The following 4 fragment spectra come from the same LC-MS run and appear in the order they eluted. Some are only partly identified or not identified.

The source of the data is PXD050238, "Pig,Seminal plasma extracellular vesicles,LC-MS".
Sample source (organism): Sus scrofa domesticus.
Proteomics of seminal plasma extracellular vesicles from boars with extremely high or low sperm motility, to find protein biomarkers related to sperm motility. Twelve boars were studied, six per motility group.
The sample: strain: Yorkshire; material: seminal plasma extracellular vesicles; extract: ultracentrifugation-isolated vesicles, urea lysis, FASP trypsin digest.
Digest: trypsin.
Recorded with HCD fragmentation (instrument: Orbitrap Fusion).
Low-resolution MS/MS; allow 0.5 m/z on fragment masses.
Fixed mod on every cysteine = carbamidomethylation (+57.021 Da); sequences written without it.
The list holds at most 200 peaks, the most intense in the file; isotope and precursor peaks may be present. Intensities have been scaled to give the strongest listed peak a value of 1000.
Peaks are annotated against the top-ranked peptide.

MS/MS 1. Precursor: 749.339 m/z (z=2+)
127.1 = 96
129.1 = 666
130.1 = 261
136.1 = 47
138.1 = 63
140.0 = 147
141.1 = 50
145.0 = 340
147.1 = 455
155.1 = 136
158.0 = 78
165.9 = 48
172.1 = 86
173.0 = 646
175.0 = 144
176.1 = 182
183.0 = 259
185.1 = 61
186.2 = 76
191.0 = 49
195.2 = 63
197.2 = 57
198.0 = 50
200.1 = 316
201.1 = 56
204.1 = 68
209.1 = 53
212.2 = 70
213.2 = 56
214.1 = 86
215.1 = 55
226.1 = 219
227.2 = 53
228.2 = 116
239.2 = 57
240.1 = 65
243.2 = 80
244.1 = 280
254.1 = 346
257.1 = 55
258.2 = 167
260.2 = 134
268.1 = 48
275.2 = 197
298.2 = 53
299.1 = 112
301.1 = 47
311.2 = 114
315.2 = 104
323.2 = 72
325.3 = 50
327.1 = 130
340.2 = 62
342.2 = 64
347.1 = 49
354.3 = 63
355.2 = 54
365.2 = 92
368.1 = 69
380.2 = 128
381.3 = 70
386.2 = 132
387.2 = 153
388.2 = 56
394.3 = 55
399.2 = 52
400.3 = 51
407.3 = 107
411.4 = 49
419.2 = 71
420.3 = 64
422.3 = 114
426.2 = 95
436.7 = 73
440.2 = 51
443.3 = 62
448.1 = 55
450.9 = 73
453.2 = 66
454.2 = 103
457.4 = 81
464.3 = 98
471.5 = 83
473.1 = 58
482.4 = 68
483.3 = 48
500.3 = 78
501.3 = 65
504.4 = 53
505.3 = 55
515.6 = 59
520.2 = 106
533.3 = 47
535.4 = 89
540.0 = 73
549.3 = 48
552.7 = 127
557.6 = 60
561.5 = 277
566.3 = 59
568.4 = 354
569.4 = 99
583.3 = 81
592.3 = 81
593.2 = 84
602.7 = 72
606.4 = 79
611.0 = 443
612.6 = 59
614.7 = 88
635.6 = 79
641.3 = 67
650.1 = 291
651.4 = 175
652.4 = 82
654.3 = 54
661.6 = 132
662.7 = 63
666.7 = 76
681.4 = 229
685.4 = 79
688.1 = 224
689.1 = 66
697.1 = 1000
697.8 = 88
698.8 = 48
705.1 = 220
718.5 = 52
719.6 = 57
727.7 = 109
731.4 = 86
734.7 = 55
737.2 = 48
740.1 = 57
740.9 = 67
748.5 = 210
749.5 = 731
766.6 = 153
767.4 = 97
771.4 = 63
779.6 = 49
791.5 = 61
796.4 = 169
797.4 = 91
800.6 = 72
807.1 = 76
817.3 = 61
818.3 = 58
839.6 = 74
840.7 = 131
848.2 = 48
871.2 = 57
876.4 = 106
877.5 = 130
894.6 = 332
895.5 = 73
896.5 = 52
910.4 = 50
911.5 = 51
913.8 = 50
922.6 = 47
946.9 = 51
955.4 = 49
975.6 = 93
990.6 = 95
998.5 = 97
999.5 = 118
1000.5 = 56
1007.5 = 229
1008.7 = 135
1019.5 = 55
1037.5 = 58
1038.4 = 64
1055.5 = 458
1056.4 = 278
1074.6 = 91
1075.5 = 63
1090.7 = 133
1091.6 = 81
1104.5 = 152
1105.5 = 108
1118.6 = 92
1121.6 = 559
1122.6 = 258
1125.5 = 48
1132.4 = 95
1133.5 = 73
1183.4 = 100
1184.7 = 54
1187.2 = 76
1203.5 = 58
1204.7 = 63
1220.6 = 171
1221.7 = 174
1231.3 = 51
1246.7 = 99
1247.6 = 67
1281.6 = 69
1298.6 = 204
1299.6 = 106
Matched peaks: 147.1 (y1 +K) | 260.2 (y2 +L) | 407.3 (y3 +F) | 464.3 (y4 +G) | 681.4 (y6 +CG) | 796.4 (y7 +D) | 911.5 (y8 +D) | 998.5 (y9 +S) | 1055.5 (y10 +G) | 1183.4 (y11 +K) | 592.3 (y11++) | 1298.6 (y12 +N[Deamidated]) | 650.1 (y12++) | 200.1 (b2 +AQ) | 315.2 (b3 +N[Deamidated]) | 443.3 (b4 +K) | 500.3 (b5 +G) | 817.3 (b8 +SDD) | 129.1 (y1-H2O) | 243.2 (y2-NH3) | 1037.5 (y10-H2O) | 183.0 (b2-NH3) | 298.2 (b3-NH3) | 426.2 (b4-NH3) | 1220.6 (b12-H2O) | 172.1 (a2) | 797.4 (y7 iso1) | 1056.4 (y10 iso1) | 1299.6 (y12 iso1)
Matches:
* AQN[Deamidated]KGSDDCGGFLK, confident, 99%
Elemental formula: C61H96N18O24S

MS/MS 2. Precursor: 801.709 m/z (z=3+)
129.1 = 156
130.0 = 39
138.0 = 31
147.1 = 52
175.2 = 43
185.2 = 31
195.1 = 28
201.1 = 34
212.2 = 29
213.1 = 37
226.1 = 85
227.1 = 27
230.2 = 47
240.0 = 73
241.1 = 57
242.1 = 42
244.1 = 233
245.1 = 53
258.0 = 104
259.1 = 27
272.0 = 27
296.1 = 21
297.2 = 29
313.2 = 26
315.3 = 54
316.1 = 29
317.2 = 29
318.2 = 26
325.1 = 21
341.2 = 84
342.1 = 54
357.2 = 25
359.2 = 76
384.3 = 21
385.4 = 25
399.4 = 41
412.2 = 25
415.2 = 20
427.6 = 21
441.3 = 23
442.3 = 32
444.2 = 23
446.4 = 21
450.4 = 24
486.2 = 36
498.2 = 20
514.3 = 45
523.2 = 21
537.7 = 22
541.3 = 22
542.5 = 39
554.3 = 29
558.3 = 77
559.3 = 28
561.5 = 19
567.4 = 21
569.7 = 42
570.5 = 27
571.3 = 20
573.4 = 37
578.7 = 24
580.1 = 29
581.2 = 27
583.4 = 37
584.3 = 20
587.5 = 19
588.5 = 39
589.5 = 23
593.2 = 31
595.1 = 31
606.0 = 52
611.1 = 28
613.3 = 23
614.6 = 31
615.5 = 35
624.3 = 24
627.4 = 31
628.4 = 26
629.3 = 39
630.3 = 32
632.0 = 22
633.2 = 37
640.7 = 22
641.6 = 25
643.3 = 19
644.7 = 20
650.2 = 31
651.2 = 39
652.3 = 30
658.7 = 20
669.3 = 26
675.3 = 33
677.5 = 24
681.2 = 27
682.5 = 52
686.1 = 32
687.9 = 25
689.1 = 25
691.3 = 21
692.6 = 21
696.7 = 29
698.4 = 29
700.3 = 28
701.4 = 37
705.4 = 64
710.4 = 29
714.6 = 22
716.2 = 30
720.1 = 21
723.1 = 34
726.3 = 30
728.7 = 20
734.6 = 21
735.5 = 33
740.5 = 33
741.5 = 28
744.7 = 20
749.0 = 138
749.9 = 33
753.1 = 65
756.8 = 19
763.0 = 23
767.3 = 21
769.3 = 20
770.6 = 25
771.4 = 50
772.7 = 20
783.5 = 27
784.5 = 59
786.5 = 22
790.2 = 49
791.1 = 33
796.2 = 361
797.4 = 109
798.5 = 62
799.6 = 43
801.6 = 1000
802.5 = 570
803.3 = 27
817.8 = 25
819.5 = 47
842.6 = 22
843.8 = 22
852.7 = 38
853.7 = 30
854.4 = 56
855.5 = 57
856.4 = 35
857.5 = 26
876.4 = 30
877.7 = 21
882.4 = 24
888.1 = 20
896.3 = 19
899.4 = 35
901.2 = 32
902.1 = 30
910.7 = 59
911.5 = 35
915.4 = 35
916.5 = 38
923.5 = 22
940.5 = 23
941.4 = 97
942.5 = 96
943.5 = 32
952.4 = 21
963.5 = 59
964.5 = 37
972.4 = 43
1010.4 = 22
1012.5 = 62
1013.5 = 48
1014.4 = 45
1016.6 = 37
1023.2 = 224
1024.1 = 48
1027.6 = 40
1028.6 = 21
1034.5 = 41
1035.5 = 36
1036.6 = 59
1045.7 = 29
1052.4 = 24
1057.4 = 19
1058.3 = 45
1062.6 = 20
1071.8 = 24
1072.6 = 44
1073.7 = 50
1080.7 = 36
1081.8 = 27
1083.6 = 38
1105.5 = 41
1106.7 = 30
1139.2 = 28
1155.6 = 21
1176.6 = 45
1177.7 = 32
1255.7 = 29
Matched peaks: no assignments
Matches: unassigned

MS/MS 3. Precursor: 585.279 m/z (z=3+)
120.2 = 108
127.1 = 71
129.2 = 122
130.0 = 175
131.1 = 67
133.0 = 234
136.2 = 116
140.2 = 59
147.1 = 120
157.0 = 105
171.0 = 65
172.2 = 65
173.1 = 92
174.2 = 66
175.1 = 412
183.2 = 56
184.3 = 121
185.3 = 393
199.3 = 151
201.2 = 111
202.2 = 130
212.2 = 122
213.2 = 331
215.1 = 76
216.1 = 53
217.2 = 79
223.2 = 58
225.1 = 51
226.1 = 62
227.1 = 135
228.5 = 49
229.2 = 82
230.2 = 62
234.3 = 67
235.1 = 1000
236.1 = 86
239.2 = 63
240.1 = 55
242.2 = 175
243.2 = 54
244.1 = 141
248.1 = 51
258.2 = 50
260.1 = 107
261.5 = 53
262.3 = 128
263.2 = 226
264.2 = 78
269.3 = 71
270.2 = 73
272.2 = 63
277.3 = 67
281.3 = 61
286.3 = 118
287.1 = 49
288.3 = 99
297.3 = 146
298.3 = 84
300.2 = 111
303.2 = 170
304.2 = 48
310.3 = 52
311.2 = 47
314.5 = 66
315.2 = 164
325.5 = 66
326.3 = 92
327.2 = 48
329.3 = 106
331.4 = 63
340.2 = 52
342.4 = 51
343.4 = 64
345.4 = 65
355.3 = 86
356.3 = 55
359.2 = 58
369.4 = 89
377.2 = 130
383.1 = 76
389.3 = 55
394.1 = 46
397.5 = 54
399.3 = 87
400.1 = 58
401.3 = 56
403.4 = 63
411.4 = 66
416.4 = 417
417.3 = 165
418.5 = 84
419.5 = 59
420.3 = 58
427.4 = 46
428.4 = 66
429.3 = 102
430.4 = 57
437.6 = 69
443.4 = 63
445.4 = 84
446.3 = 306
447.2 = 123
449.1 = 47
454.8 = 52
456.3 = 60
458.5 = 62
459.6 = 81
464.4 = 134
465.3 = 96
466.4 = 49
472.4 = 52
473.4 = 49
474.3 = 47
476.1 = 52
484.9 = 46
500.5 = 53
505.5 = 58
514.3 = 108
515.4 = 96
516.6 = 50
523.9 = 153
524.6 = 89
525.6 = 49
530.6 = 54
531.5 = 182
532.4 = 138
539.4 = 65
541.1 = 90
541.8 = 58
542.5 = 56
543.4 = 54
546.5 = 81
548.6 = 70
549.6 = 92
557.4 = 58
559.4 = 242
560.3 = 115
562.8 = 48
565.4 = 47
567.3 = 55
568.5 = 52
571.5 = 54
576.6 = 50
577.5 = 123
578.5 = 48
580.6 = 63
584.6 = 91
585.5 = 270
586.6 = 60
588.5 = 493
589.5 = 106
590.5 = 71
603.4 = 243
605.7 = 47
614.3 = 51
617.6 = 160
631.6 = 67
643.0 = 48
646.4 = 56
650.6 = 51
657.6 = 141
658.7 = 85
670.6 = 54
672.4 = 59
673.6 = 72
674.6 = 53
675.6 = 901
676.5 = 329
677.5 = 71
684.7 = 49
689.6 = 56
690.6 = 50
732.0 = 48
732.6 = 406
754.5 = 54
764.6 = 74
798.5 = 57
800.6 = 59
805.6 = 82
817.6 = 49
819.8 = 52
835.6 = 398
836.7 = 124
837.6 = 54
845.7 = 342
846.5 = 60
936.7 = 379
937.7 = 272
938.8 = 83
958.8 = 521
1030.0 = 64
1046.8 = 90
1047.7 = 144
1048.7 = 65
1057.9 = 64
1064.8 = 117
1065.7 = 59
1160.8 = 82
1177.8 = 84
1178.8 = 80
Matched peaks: 175.1 (y1 +R) | 303.2 (y2 +Q) | 416.4 (y3 +I) | 531.5 (y4 +N[Deamidated]) | 588.5 (y5 +G) | 675.6 (y6 +S) | 835.6 (y7 +C) | 936.7 (y8 +T) | 1064.8 (y9 +Q) | 1177.8 (y10 +I) | 263.2 (b2 +DF) | 377.2 (b3 +N) | 464.4 (b4 +S) | 577.5 (b5 +I) | 446.3 (b4-H2O) | 559.4 (b5-H2O) | 235.1 (a2) | 120.2 (immonium F) | 417.3 (y3 iso1) | 447.2 (b4-H2O iso1) | 560.3 (b5-H2O iso1) | 578.5 (b5 iso1) | 676.5 (y6 iso1) | 836.7 (y7 iso1) | 937.7 (y8 iso1) | 1065.7 (y9 iso1)
Matches:
* DFNSIIQTCSGN[Deamidated]IQR, fairly confident, 95%
Elemental formula: C72H116N22O27S

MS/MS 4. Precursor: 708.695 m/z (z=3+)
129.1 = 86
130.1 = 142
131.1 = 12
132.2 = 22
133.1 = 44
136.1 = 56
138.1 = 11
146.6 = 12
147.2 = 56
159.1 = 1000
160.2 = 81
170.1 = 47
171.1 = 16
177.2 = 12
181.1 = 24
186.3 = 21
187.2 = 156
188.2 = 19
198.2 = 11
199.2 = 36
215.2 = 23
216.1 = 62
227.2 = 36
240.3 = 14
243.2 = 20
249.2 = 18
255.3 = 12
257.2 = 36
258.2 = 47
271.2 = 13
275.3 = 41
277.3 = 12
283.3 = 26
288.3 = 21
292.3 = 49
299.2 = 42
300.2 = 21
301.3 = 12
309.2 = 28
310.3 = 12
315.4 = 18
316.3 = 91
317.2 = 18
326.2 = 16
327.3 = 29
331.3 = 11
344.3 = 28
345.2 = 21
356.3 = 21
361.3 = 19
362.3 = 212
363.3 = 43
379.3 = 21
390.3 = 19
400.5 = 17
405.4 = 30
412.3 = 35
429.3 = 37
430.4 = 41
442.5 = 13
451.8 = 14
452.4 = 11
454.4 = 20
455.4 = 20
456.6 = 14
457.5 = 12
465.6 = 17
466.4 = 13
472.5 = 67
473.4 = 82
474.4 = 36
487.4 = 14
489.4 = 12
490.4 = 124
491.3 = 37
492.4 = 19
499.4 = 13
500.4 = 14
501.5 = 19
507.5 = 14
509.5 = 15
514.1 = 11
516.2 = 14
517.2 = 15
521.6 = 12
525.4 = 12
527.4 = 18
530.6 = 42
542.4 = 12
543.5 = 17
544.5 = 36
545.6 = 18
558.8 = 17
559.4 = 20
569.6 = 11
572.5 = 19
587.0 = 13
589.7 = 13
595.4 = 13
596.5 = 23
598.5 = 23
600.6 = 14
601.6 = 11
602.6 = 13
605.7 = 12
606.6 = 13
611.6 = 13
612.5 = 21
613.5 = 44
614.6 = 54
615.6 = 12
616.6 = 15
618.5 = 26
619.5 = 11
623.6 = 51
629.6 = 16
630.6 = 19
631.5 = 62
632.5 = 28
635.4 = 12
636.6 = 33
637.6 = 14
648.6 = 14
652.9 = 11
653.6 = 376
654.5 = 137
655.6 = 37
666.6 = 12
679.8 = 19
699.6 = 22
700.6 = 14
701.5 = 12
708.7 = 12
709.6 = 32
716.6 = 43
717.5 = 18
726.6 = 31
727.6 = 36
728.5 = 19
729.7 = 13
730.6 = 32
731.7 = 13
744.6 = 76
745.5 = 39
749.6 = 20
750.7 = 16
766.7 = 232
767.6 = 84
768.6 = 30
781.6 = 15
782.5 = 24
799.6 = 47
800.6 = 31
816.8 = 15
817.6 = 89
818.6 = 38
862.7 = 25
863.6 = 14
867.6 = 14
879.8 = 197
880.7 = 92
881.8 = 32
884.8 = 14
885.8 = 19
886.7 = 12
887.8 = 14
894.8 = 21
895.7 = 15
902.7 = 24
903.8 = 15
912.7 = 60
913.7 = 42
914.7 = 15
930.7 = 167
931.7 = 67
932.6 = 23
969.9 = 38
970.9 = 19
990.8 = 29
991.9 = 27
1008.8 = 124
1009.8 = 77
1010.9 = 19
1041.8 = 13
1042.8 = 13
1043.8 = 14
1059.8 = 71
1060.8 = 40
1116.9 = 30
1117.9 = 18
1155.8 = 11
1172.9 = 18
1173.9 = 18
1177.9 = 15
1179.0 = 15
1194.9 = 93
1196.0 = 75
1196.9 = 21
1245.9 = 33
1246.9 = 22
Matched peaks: 362.3 (y3 +SQK) | 490.4 (y4 +Q) | 653.6 (y5 +Y) | 766.7 (y6 +L) | 879.8 (y7 +L) | 1008.8 (y8 +E) | 1194.9 (y9 +W) | 730.6 (b7) | 817.6 (b8 +S) | 930.7 (b9 +I) | 1116.9 (b10 +W) | 472.5 (y4-H2O) | 473.4 (y4-NH3) | 636.6 (y5-NH3) | 749.6 (y6-NH3) | 862.7 (y7-NH3) | 159.1 (immonium W) | 363.3 (y3 iso1) | 491.3 (y4 iso1) | 637.6 (y5-NH3 iso1) | 731.7 (b7 iso1) | 767.6 (y6 iso1) | 818.6 (b8 iso1) | 863.6 (y7-NH3 iso1) | 880.7 (y7 iso1) | 931.7 (b9 iso1) | 1009.8 (y8 iso1) | 1117.9 (b10 iso1) | 1196.0 (y9 iso1)
Matches:
* SVN[Deamidated]GKENSIWELLYQSQK, fairly confident, 85%
* SVNGKEN[Deamidated]SIWELLYQSQK, doubtful, 10%
Elemental formula: C94H146N24O32